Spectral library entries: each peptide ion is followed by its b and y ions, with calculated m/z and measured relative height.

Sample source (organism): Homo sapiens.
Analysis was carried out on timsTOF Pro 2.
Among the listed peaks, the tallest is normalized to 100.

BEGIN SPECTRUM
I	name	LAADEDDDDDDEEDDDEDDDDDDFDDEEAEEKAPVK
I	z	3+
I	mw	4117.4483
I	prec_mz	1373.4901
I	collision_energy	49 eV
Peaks
414.271 = 100 y4
1163.454 = 96 y20^2
185.128 = 94 b2
1098.932 = 93 y19^2
983.905 = 90 y17^2
622.804 = 88 y11^2
1400.515 = 88 y24^2
1190.397 = 85 b11
1563.509 = 82 b14
371.193 = 79 b4
730.289 = 73 b7
1129.573 = 73 y10
1220.967 = 72 y21^2
1335.994 = 67 y23^2
147.113 = 66 y1
1967.671 = 61 y34^2
542.366 = 55 y5
671.409 = 55 y6
1932.152 = 45 y33^2
1678.536 = 43 b15
1506.696 = 39 y13
1695.091 = 34 y29^2
615.262 = 32 b6
1244.600 = 32 y11
1000.531 = 30 y9
1851.777 = 30 y16
1966.804 = 30 y17
1793.563 = 28 b16
680.317 = 26 y12^2
1922.605 = 24 b17
1752.604 = 13 y30^2
800.451 = 11 y7
1075.370 = 11 b10
1448.482 = 11 b13
1874.639 = 11 y32^2
END SPECTRUM

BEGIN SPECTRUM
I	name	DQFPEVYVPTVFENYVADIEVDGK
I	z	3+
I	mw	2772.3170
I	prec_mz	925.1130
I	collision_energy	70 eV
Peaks
319.161 = 100 y3
846.420 = 89 y8
775.383 = 82 y7
617.257 = 81 b5
947.975 = 79 y17^2
1029.507 = 78 y18^2
244.093 = 76 b2
391.161 = 71 b3
978.457 = 58 b8
473.248 = 57 y9^2
660.356 = 49 y6
716.325 = 45 b6
1143.562 = 42 y20^2
1795.875 = 39 y16
1275.626 = 36 b11
676.322 = 35 y12^2
1108.552 = 31 y10
1176.557 = 28 b10
945.489 = 25 y9
1222.595 = 25 y11
1597.774 = 25 y14
488.214 = 24 b4
418.230 = 21 y4
1075.510 = 12 b9
1351.638 = 11 y12
879.388 = 10 b7
1498.706 = 10 y13
749.857 = 9 y13^2
1698.822 = 9 y15
END SPECTRUM

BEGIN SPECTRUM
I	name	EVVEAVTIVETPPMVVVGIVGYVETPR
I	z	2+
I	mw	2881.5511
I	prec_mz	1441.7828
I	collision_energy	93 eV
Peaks
841.467 = 100 b8
1712.940 = 73 y16
272.172 = 68 y2
821.415 = 66 y7
229.118 = 64 b2
601.330 = 49 y5
627.335 = 48 b6
528.266 = 46 b5
373.219 = 45 y3
457.229 = 43 b4
940.535 = 43 b9
328.187 = 40 b3
764.394 = 39 y6
1170.625 = 38 b11
1267.678 = 37 b12
1069.578 = 35 b10
1033.568 = 32 y9
1090.589 = 20 y10
1615.888 = 18 y15
1849.998 = 18 b18
728.383 = 17 b7
1288.726 = 8 y12
1813.988 = 7 y17
1943.031 = 7 y18
END SPECTRUM

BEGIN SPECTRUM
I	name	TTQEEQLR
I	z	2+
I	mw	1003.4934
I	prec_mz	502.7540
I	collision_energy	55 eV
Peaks
802.405 = 100 y6
674.347 = 68 y5
545.304 = 55 y4
175.119 = 42 y1
416.262 = 37 y3
288.203 = 32 y2
331.161 = 20 b3
903.453 = 16 y7
END SPECTRUM

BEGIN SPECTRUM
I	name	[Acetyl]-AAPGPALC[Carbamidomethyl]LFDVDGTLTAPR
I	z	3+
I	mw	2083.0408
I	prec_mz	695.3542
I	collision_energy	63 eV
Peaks
715.410 = 100 y7
929.505 = 58 y9
444.257 = 51 y4
830.437 = 49 y8
557.341 = 33 y5
658.388 = 24 y6
272.172 = 24 y2
339.166 = 22 b4
1044.532 = 22 y10
1191.600 = 20 y11
343.209 = 17 y3
175.119 = 14 y1
507.256 = 12 b6
1040.523 = 10 b10
1304.684 = 9 y12
1464.715 = 9 y13
1577.799 = 9 y14
282.145 = 7 b3
789.403 = 7 y14^2
620.340 = 6 b7
873.448 = 6 y16^2
780.371 = 4 b8
END SPECTRUM